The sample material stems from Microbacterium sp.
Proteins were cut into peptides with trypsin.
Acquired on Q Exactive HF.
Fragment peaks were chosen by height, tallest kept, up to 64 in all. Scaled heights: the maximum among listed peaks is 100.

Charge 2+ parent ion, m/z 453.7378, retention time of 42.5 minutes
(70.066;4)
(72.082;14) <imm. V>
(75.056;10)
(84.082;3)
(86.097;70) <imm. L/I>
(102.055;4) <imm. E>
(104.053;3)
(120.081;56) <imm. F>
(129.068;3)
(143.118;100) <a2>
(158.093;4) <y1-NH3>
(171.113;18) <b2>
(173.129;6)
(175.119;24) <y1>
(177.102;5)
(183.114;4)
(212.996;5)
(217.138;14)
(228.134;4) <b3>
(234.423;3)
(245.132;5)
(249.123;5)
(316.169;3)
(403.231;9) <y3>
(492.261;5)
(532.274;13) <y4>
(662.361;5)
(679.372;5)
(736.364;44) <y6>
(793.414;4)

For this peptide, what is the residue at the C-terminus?
Arginine, R.

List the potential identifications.
GIGFEVER (prob. 99%)

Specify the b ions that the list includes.
b2 and b3.